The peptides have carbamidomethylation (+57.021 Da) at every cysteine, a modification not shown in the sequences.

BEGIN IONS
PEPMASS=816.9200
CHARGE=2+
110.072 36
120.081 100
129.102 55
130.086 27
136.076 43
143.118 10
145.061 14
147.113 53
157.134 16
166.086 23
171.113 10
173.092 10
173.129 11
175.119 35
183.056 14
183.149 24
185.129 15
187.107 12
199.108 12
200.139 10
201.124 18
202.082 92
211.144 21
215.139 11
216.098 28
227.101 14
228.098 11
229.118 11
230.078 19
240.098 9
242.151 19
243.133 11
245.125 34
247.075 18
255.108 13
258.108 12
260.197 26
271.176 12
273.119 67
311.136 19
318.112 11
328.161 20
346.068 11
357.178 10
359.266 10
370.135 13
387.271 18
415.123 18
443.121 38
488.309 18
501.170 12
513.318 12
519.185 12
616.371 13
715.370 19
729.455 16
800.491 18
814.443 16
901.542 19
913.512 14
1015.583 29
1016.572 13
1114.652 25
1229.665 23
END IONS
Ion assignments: [(129.102, "y1-H2O"), (130.086, "y1-NH3"), (145.061, "b2"), (147.113, "y1"), (202.082, "b3"), (245.125, "a4"), (255.108, "b4-H2O"), (260.197, "y2"), (273.119, "b4"), (318.112, "internal-AMD"), (357.178, "internal-QEV"), (359.266, "y3"), (488.309, "y4"), (501.170, "b6-H2O"), (519.185, "b6"), (616.371, "y5"), (729.455, "y6"), (800.491, "y7"), (901.542, "y8"), (1015.583, "y9"), (1114.652, "y10"), (1229.665, "y11")]
Shortlist:
1. SGGAMDVNTALQEVLK (prob. 99%)
Modifications: none; Formula: C68H117N19O25S; Calculated monoisotopic mass: 1631.8189 Da; Matched intensity: 43%; Cleavages seen: 14 of 15; Observed mass: 1631.825 Da; Termini: one end was not made by the enzyme; Stretches of unproven order: S1-G2

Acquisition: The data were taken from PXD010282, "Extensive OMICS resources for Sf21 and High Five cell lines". The study's record names Spodoptera frugiperda and Trichoplusia ni. Recorded for this sample: strain: Sf21; material: cells; extract: tryptic peptides, high pH reversed-phase prefractionated; method: MaxQuant Andromeda peak list, HCD FTMS. Digestion enzyme: trypsin. The peak lists were processed by MaxQuant, which moves fragments of known charge to their 1+ m/z.